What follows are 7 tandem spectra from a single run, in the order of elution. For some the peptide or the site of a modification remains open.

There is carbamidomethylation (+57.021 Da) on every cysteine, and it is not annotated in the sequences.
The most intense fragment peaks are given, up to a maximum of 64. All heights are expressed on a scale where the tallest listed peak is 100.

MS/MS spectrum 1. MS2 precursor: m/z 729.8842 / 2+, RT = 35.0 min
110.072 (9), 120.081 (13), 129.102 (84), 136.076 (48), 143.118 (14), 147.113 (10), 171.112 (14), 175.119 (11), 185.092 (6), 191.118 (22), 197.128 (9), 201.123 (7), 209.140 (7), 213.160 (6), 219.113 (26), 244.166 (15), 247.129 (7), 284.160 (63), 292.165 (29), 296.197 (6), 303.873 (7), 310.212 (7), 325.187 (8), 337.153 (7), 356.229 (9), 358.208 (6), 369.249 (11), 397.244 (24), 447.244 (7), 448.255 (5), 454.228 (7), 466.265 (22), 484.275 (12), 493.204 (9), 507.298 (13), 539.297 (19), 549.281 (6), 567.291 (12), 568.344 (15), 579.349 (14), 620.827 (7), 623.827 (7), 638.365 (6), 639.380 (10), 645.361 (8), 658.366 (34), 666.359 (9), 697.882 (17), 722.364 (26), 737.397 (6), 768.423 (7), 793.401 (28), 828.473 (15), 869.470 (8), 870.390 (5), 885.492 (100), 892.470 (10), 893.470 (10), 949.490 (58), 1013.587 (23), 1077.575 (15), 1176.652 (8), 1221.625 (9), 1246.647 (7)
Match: AFYKGVAPLW[Trp->Kynurenin]M[Oxidation]R
Confidence in the match: 85%
PTMs: oxidation to kynurenine on W10 and oxidation on M11 | Mass error: +3.4 ppm | Observed mass: 1457.754 Da
Labelled peaks: 175.119 y1, 722.364 y5, 793.401 y6, 892.470 y7, 949.490 y8, 539.297 y9^2, 620.827 y10^2, 219.113 b2, 567.291 b5, 666.359 b6, 737.397 b7, 658.366 y5-CH4SO, 828.473 y7-CH4SO, 885.492 y8-CH4SO, 1013.587 y9-CH4SO, 507.298 y9-CH4SO^2, 1176.652 y10-CH4SO, 549.281 b5-H2O, 191.118 a2, 638.365 a6, 697.882 parent-CH4SO^2, 325.187 internal-GVAP, 356.229 internal-KGVA, 448.255 internal-YKGV, 120.081 imm. F, 136.076 imm. Y, 893.470 y7 isotope

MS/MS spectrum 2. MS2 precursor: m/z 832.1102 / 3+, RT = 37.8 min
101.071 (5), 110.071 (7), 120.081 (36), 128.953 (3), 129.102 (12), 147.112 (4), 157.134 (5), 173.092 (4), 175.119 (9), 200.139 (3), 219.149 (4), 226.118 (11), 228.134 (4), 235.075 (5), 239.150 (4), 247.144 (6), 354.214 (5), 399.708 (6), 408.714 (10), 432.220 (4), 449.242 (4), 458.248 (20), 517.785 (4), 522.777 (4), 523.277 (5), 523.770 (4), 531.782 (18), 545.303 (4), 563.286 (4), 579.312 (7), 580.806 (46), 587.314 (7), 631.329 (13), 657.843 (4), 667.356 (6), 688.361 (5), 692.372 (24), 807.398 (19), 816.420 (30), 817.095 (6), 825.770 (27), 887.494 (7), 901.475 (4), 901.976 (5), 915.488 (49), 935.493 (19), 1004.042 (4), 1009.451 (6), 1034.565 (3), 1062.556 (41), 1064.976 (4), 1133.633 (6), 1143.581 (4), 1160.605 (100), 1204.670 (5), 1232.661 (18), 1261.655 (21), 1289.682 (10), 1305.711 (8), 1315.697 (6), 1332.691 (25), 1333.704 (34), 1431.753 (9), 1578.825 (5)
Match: VRTTETQVFVATPQKN[Deamidated]FLQER picked at isotope +1
Confidence in the match: 90%
PTMs: deamidation on N16 | Observed mass: 2493.309 Da (M+1 peak)
Labelled peaks: 175.119 y1, 432.220 y3, 545.303 y4, 692.372 y5, 807.398 y6, 935.493 y7, 1160.605 y9, 580.806 y9^2, 1261.655 y10, 631.329 y10^2, 1332.691 y11, 1431.753 y12, 1578.825 y13, 587.314 b5, 688.361 b6, 816.420 b7, 408.714 b7^2, 915.488 b8, 458.248 b8^2, 1062.556 b9, 531.782 b9^2, 1232.661 b11, 1333.704 b12, 667.356 b12^2, 901.475 b16^2, 523.770 y8-NH3^2, 1143.581 y9-NH3, 657.843 y11-H2O^2, 239.150 b2-NH3, 120.081 b2-NH3^2, 399.708 b7-H2O^2, 449.242 b8-H2O^2, 522.777 b9-H2O^2, 1315.697 b12-H2O, 887.494 a8, 1034.565 a9, 1204.670 a11, 1305.711 a12, 825.770 parent-H2O^3, 173.092 internal-AT, 200.139 internal-QV-CO, 219.149 internal-VF-CO, 226.118 internal-PQ, 228.134 internal-QV, 247.144 internal-VF, 354.214 internal-PQK, 101.071 imm. Q, 523.277 b9-H2O^2 isotope, 901.976 b16^2 isotope

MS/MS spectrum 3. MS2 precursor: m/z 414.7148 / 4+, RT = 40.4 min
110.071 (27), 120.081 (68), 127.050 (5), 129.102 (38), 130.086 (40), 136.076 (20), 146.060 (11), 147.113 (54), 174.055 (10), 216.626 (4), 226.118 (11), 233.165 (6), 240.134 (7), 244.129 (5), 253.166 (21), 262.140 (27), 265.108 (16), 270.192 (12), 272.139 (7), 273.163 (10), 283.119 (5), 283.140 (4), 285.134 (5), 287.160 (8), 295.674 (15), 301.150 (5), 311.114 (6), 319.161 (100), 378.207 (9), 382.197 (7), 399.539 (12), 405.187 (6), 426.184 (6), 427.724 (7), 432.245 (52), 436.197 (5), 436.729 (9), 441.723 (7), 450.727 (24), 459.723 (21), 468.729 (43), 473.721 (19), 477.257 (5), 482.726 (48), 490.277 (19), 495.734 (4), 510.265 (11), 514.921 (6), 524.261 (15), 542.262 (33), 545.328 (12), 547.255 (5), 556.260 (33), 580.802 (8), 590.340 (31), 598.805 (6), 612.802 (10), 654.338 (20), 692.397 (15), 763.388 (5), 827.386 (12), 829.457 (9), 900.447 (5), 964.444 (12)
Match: LRYGM[Oxidation]W[Trp->Kynurenin]HFLLGDK
Confidence in the match: 90%
PTMs: oxidation on M5 and oxidation to kynurenine on W6 | Mass error: +0.7 ppm | Observed mass: 1654.830 Da
Labelled peaks: 147.113 y1, 262.140 y2, 319.161 y3, 432.245 y4, 216.626 y4^2, 545.328 y5, 692.397 y6, 829.457 y7, 510.265 y8^2, 514.921 y12^3, 270.192 b2, 490.277 b4, 827.386 b6, 964.444 b7, 482.726 b7^2, 556.260 b8^2, 612.802 b9^2, 129.102 y1-H2O, 130.086 y1-NH3, 244.129 y2-H2O, 301.150 y3-H2O, 253.166 b2-NH3, 763.388 b6-CH4SO, 405.187 b6-H2O^2, 900.447 b7-CH4SO, 473.721 b7-H2O^2, 547.255 b8-H2O^2, 285.134 internal-HF, 110.071 imm. H, 120.081 imm. F, 136.076 imm. Y

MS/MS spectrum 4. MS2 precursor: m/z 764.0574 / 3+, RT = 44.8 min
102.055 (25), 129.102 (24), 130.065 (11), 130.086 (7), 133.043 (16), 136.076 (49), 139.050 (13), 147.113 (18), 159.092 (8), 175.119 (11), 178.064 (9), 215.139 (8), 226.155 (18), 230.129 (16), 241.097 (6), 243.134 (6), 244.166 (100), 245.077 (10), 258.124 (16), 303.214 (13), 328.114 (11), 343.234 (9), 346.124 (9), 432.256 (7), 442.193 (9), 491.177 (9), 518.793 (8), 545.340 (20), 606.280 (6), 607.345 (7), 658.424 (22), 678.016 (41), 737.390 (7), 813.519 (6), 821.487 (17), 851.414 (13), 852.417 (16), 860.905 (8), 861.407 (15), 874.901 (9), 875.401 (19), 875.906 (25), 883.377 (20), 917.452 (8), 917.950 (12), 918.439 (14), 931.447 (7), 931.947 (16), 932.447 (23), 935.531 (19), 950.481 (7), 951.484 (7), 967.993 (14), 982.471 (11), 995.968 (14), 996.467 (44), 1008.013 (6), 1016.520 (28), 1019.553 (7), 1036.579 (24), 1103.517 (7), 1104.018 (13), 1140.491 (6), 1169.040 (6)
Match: WAPPKDDGGSEITNYILEKR picked at isotope +1
Confidence in the match: 99%
PTMs: none | Observed mass: 2289.150 Da (M+1 peak)
Labelled peaks: 175.119 y1, 303.214 y2, 432.256 y3, 545.340 y4, 658.424 y5, 821.487 y6, 935.531 y7, 1036.579 y8, 518.793 y8^2, 967.993 y17^2, 1016.520 y18^2, 678.016 y18^3, 258.124 b2, 1140.491 b11, 1019.553 y8-NH3, 1008.013 y18-NH3^2, 230.129 a2, 102.055 imm. E, 136.076 imm. Y, 159.092 imm. W

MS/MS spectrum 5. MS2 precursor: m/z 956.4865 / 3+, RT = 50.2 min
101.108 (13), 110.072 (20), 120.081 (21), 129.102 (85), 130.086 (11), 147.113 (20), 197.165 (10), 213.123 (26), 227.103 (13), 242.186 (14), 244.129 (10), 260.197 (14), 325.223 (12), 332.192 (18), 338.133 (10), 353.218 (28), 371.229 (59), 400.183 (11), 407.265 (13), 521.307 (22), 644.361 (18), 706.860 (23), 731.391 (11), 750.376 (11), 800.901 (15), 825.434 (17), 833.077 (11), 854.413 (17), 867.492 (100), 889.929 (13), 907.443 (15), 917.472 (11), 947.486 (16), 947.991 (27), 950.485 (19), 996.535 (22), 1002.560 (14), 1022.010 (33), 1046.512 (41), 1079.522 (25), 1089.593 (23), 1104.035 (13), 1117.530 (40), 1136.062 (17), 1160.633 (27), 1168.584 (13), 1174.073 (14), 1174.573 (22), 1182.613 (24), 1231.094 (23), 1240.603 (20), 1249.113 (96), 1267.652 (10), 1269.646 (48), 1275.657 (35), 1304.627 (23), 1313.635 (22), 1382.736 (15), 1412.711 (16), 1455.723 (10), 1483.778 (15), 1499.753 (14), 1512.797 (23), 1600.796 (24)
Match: KIEPELDGSAQVTSHDASTN[Ammonia-loss]GLINFIK
Confidence in the match: 70%
Observed mass: 2866.438 Da
Labelled peaks: 147.113 y1, 260.197 y2, 407.265 y3, 521.307 y4, 1002.560 y9, 1089.593 y10, 1160.633 y11, 1275.657 y12, 1412.711 y13, 706.860 y13^2, 1499.753 y14, 750.376 y14^2, 1600.796 y15, 800.901 y15^2, 1022.010 y20^2, 1079.522 y21^2, 1136.062 y22^2, 1249.113 y24^2, 833.077 y24^3, 1313.635 y25^2, 242.186 b2, 371.229 b3, 825.434 b7, 1168.584 b11, 1267.652 b12, 1455.723 b14, 854.413 b16^2, 889.929 b17^2, 1117.530 b22^2, 1174.073 b23^2, 1231.094 b24^2, 1304.627 b25^2, 129.102 y1-H2O, 130.086 y1-NH3, 1240.603 y24-NH3^2, 353.218 b3-H2O, 101.108 a1, 950.485 parent-H2O^3, 227.103 internal-EP, 110.072 imm. H, 120.081 imm. F, 1174.573 b23^2 isotope

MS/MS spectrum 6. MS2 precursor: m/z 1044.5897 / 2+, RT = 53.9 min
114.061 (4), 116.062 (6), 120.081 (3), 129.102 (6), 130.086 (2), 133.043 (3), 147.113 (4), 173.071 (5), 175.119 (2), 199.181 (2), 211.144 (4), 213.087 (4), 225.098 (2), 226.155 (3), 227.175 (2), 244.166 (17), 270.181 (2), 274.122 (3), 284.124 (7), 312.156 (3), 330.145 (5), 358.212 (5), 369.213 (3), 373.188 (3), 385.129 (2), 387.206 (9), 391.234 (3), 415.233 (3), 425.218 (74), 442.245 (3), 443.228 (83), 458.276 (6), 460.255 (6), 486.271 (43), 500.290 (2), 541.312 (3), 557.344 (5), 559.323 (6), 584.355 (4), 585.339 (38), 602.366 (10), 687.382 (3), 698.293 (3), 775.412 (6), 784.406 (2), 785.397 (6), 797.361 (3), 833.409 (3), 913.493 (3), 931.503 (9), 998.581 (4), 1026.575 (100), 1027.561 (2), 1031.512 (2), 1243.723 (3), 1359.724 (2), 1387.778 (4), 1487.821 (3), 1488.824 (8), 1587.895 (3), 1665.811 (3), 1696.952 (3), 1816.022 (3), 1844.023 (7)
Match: LICLVTGSPSIRDVIAFPK picked at isotope +2
Confidence in the match: 60%
Observed mass: 2087.165 Da (M+2 peak)
Labelled peaks: 147.113 y1, 244.166 y2, 391.234 y3, 1487.821 y14, 227.175 b2, 387.206 b3, 500.290 b4, 129.102 y1-H2O, 130.086 y1-NH3, 226.155 y2-H2O, 913.493 b17-NH3^2, 199.181 a2, 120.081 imm. F, 133.043 imm. C(cam), 1488.824 y14 isotope

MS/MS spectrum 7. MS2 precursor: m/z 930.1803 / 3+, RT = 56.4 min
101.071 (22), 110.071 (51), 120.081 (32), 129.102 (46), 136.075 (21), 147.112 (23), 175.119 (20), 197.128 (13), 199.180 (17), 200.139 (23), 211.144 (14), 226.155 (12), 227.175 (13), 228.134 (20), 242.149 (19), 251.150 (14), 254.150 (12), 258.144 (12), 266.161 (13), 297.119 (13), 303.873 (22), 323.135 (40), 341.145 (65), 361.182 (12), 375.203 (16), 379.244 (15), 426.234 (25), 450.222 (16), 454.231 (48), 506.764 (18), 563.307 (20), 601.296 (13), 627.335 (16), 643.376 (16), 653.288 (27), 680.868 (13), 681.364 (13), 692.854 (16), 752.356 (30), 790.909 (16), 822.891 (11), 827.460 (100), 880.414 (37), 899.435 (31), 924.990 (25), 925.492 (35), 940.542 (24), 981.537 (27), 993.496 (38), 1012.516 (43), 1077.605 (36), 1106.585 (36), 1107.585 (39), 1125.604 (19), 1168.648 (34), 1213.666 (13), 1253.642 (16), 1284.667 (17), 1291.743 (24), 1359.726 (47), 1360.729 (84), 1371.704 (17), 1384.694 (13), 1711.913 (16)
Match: RW[Dioxidation]LPAGDALLQMITIHLPSPVTAQK
Confidence in the match: 35%
Observed mass: 2787.519 Da
Labelled peaks: 147.112 y1, 643.376 y6, 827.460 y8, 940.542 y9, 1077.605 y10, 1291.743 y12, 899.435 b8, 450.222 b8^2, 1012.516 b9, 506.764 b9^2, 1125.604 b10, 563.307 b10^2, 627.335 b11^2, 1384.694 b12, 692.854 b12^2, 1711.913 b15, 924.990 b16^2, 981.537 b17^2, 129.102 y1-H2O, 258.144 y2-NH3, 1107.585 b10-H2O, 790.909 b14-H2O^2, 341.145 internal-PAGD, 101.071 imm. Q, 110.071 imm. H, 925.492 b16^2 isotope

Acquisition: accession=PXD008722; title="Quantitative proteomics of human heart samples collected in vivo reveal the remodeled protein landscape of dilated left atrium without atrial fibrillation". The sample comes from Homo sapiens. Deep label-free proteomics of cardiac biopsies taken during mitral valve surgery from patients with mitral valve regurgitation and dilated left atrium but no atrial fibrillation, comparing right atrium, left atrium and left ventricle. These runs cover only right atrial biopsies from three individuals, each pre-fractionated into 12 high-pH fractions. Conditions of this sample: material: right atrium biopsy; clinical group: mitral valve regurgitation; fraction: 7. The protein sample was treated with trypsin for digestion. The mass spectrometer used was Q Exactive, with HCD as the fragmentation method.